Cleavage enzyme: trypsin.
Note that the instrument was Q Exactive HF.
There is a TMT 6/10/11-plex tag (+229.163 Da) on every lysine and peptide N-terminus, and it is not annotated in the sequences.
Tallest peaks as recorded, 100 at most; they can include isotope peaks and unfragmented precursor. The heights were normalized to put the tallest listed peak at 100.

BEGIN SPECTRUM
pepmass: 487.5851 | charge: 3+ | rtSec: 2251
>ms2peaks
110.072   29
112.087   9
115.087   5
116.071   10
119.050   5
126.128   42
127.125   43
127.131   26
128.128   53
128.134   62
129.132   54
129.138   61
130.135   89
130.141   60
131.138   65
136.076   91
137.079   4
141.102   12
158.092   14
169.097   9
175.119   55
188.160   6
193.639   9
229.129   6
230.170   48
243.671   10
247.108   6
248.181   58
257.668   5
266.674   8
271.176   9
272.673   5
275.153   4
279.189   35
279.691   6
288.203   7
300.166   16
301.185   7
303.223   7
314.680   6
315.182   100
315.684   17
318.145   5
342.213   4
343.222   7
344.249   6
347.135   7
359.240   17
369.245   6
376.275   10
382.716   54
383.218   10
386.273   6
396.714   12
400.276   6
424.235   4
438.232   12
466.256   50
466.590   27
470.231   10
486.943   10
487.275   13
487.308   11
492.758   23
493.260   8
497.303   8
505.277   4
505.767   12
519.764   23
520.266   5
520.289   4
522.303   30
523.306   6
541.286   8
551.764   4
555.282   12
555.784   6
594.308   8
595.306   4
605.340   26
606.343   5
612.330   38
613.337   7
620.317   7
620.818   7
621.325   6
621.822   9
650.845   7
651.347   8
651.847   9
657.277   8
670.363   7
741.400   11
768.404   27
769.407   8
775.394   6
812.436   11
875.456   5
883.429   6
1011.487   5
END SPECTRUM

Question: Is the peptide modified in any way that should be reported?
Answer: Yes, report oxidation on M5.

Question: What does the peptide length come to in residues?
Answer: Residue count: 9.

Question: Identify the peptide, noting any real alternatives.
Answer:
  RQDYM[Oxidation]YALR (prob. 99%)

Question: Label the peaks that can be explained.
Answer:
112.09 immonium R-17
126.13 reporter
127.13 reporter
127.13 reporter
128.13 reporter
128.13 reporter
129.13 reporter
129.14 reporter
130.14 reporter
130.14 reporter
131.14 reporter
136.08 immonium Y
137.08 immonium Y+i
158.09 y1-17
175.12 y1
193.64 b1(2+)
230.17 whole tag
257.67 b2(2+)
271.18 y2-17
288.20 y2
315.18 b3(2+)
315.68 b3(2+)+i
342.21 y3-17
359.24 y3
386.27 b1
396.71 b4(2+)
466.26 parent-64(3+)
466.59 parent-64(3+)+i
470.23 b5(2+)
497.30 b2-17
505.28 y4-17
522.30 y4
523.31 y4+i
551.76 b6(2+)
605.34 y5-64
606.34 y5-64+i
612.33 b3-17
613.34 b3-17+i
768.40 y6-64
769.41 y6-64+i
775.39 b4-17
875.46 b5-64
883.43 y7-64
1011.49 y8-64

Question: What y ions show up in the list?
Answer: y1, y2, y3 and y4.

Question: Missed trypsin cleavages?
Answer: The chain stayed uncut after R1, which makes 1.

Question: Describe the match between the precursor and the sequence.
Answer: The calculated m/z equals 487.5888; accordingly, the error equals -7.5 ppm.